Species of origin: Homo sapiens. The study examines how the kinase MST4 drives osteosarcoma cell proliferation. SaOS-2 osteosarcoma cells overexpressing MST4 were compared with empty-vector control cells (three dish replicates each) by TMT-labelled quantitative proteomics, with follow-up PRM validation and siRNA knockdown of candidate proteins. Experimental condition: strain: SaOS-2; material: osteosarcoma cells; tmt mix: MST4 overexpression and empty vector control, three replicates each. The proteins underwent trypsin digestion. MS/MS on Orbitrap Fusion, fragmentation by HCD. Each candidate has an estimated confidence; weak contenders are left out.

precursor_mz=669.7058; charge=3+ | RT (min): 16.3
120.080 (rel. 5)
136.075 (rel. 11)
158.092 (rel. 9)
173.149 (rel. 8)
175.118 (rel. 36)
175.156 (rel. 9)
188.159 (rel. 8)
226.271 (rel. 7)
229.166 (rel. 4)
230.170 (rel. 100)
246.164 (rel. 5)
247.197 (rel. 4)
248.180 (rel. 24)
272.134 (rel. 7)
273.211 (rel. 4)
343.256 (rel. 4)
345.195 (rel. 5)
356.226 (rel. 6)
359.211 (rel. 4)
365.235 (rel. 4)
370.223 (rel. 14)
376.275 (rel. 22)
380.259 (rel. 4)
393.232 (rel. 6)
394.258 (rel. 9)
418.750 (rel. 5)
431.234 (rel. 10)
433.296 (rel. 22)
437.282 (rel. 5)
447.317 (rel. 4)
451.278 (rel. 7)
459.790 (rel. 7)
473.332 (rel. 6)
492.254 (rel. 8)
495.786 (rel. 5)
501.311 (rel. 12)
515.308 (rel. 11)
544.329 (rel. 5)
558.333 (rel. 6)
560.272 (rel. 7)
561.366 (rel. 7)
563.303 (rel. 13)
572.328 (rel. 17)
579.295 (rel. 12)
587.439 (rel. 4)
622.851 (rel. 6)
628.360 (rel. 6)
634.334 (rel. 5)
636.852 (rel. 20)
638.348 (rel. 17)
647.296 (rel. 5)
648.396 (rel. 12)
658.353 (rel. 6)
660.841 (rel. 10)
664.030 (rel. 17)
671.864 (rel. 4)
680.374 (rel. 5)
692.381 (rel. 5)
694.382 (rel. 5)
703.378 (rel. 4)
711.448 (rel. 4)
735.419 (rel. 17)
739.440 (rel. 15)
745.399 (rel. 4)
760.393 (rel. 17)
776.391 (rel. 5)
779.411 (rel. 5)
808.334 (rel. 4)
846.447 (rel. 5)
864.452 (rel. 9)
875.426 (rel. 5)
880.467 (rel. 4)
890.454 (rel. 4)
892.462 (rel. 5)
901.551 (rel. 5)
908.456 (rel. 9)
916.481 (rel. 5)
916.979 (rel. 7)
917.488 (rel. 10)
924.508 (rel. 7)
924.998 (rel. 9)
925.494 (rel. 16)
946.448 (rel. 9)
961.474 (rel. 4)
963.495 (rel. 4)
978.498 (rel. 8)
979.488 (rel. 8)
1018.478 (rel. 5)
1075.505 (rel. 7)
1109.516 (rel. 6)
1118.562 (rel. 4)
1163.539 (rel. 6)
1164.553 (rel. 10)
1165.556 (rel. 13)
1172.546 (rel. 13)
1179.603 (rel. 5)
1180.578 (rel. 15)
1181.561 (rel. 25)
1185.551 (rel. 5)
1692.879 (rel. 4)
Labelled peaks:
* 376.275 = y1
* 433.296 = y2
* 561.366 = y3
* 648.396 = y4
* 735.419 = y5
* 864.452 = y6
* 978.498 = y7
* 587.439 = b1
* 394.258 = b3^2
* 901.551 = b4
* 451.278 = b4^2
* 515.308 = b5^2
* 572.328 = b6^2
* 636.852 = b7^2
* 680.374 = b8^2
* 544.329 = y3-NH3
* 359.211 = y5-H2O^2
* 846.447 = y6-H2O
* 961.474 = y7-NH3
* 671.864 = b8-NH3^2
* 779.411 = b10-NH3^2
* 664.030 = p-NH3^3
* 230.170 = whole tag
Peptide: [TMT6plex]-K[TMT6plex]AENQNESSQGK[TMT6plex], 99%
PTMs: a TMT 6/10/11-plex tag on the N-terminus, a TMT 6/10/11-plex tag on K1 and a TMT 6/10/11-plex tag on K12
Monoisotopic mass: 2006.1001 Da
Error: -2.3 ppm
Cleavages seen: 10 of 11
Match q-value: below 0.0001
Source protein: Serine/threonine-protein kinase tousled-like 1 (TLK1, Q9UKI8)
Position in protein: 126-137
Taxon: Homo sapiens
Precursor neutral mass: 2006.096 Da